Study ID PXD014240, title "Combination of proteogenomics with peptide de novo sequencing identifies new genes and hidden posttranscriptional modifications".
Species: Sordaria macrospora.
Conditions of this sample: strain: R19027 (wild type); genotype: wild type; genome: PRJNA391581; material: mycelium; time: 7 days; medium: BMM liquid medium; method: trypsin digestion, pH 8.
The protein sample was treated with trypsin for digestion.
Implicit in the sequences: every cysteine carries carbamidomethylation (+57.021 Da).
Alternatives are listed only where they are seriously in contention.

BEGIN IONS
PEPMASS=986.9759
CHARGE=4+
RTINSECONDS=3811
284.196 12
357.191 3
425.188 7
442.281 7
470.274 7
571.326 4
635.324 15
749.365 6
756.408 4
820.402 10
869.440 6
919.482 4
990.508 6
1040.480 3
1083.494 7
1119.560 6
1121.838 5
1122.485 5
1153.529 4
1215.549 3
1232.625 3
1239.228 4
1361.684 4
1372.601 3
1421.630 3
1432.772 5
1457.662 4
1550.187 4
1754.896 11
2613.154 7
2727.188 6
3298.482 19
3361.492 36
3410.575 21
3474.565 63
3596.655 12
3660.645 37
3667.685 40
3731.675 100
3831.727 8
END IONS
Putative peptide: IVAWLDENQQATREEYEDHQKELEAVANPIMM[+15.9949]K (uncertain); IVAWLDENQQATREEYEDHQKELEAVANPIM[+15.9949]MK (uncertain)
Protein match: Heat shock protein 70 (SMACR_08900, A0A8S8ZGZ7); Location: 576-608; Organism: Sordaria macrospora
Peak assignments, taking the likeliest candidate: y5+ at 635.324, b3+ at 284.196, y15+ at 1754.896, y7+ at 820.402, y3+ at 425.188, b4+ at 470.274, a4+ at 442.281, y6+ at 749.365, y9+ at 990.508, y10+ at 1119.560, y15-NH3++ at 869.440, y5-CH4SO+ at 571.326, y8+ at 919.482, y7-CH4SO+ at 756.408, y12+ at 1361.684, y11+ at 1232.625, int(VAW) at 357.191